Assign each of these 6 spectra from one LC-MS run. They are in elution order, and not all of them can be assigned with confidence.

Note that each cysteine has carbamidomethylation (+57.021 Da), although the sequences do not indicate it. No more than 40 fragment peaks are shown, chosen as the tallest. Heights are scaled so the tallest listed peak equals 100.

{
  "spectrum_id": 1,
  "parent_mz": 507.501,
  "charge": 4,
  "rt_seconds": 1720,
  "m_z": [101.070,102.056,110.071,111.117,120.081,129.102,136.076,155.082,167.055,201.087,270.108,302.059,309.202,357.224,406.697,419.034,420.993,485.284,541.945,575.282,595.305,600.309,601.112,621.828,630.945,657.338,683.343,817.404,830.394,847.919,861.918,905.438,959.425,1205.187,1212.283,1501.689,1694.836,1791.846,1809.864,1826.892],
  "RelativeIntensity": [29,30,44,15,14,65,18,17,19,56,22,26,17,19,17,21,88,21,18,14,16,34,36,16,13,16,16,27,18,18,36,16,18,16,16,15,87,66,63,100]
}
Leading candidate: RSLQDTEEKSRSFSASQA (confidence 0.90)
Calculated mass: 2025.9716 Da | Source protein: Pro-glucagon (GCG, P01275) | Residues: 21-38
Assignments:
101.070 imm. Q
102.056 imm. E
120.081 imm. F
201.087 y2-NH3
357.224 b3
406.697 b7-H2O^2
485.284 b4
600.309 b5
683.343 b6-H2O
817.404 b14-H2O^2
830.394 b7
861.918 b15^2
905.438 b16^2
959.425 b8
1791.846 b16-H2O
1809.864 b16

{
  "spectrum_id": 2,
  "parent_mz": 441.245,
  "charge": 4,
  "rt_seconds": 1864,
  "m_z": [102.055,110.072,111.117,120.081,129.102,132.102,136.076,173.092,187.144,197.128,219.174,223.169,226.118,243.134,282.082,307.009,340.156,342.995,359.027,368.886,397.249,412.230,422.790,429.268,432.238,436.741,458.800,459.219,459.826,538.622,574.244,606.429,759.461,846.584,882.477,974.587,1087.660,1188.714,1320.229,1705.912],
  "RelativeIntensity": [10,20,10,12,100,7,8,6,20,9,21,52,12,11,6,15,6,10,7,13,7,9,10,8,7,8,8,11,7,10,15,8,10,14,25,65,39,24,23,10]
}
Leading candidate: DKNTDTLSKKELKEL (confidence 0.90)
Calculated mass: 1760.9520 Da | Source protein: Filaggrin (FLG, P20930) | Residues: 22-36
Assignments:
102.055 imm. E
132.102 y1
226.118 b2-H2O
243.134 y2-H2O
340.156 b3-H2O
436.741 precursor-H2O^4
459.219 b4
574.244 b5
759.461 y6
974.587 y8
1087.660 y9
1188.714 y10

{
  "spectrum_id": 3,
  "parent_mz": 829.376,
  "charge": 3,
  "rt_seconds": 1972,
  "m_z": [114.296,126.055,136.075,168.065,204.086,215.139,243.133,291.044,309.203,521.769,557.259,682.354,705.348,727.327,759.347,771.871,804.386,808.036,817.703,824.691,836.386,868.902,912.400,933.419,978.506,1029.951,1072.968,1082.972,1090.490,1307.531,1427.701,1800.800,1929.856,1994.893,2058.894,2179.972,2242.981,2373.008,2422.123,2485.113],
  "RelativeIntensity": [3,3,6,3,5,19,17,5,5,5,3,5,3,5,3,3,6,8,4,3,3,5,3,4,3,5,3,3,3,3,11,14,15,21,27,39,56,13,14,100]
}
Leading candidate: LEGQEEEEDNRDSSM[Oxidation]KLSFRA (confidence 0.90)
Calculated mass: 2485.1027 Da | Source protein: Chromogranin-A (CHGA, P10645) | Residues: 358-378
Assignments:
215.139 a2
243.133 b2
521.769 y9^2
557.259 b5
705.348 y12-H2O^2
771.871 y13^2
804.386 y14-CH4SO^2
808.036 precursor-CH4SO^3
836.386 y14^2
1029.951 y17^2
1427.701 y12
1800.800 y15
1929.856 y16
1994.893 y17-CH4SO
2058.894 y17
2179.972 y19-CH4SO
2373.008 y20

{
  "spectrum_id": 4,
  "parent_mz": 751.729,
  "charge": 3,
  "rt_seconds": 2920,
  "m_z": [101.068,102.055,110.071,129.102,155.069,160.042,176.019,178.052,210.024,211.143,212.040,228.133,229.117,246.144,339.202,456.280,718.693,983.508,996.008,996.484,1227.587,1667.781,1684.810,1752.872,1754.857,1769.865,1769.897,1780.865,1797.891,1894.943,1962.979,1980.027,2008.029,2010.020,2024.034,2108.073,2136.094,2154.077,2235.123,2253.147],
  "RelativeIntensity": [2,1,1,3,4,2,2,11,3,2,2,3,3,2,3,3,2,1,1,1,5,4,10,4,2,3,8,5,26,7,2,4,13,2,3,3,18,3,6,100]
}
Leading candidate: RGWRPSSREDSLEAGLPLQV (confidence 0.90)
Calculated mass: 2252.1662 Da | Source protein: Chromogranin-A (CHGA, P10645) | Residues: 392-411
Assignments:
102.055 imm. E
228.133 y2-H2O
229.117 y2-NH3
246.144 y2
339.202 int(PLQ)
456.280 y4
996.008 b18-NH3^2
1227.587 b10
1667.781 b15-NH3
1684.810 b15
1769.897 a16
1780.865 b16-NH3
1797.891 b16
1894.943 b17
1980.027 a18
2008.029 b18
2136.094 b19

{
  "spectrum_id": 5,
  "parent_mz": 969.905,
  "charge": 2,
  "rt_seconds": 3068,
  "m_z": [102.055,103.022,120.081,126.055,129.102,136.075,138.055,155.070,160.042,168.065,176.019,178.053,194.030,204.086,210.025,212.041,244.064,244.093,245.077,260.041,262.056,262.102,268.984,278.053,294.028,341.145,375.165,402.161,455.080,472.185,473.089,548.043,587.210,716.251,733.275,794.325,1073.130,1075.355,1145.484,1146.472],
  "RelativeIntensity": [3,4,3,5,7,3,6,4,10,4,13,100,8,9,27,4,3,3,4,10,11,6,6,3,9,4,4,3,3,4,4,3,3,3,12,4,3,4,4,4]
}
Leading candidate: SFSASQADPLSDPDQMNE (confidence 0.60)
Assignments:
102.055 imm. E
120.081 imm. F
244.093 y2-H2O
245.077 y2-NH3
262.102 y2
375.165 b4-H2O
716.251 y6-NH3
733.275 y6
794.325 b8
1145.484 y10

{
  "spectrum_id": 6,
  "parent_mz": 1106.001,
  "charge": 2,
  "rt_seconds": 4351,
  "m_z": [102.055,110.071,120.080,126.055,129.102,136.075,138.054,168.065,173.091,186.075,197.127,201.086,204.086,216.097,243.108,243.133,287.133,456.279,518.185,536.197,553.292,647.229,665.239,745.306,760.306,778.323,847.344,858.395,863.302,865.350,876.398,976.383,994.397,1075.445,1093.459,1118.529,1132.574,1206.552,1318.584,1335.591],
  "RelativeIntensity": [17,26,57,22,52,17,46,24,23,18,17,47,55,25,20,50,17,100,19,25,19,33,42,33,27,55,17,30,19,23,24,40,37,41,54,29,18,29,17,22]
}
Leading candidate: SGFEDELSEVLENQSSQAEL (confidence 0.90)
Calculated mass: 2209.9863 Da | Source protein: Chromogranin-A (CHGA, P10645) | Residues: 98-117
Assignments:
102.055 imm. E
120.080 imm. F
173.091 int(AE-CO)
201.086 int(AE)
216.097 int(QS)
243.108 int(NQ)
243.133 y2-H2O
287.133 int(SQA)
518.185 b5-H2O
536.197 b5
647.229 b6-H2O
665.239 b6
760.306 b7-H2O
778.323 b7
847.344 b8-H2O
858.395 y8-H2O
865.350 b8
876.398 y8
976.383 b9-H2O
994.397 b9
1075.445 b10-H2O
1093.459 b10
1118.529 y10
1206.552 b11
1335.591 b12

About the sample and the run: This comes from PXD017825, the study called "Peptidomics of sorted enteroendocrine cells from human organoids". The sample comes from Homo sapiens. Recorded for this sample: strain: hGLU-Venus ileal organoid line; material: FACS-sorted cells from ileal organoids; genotype: Venus knock-in at proglucagon locus; extract: peptide extract (acetonitrile precipitation, SPE, reduced and alkylated). The peptides were not produced by a protease digestion step. These spectra were measured on Q Exactive.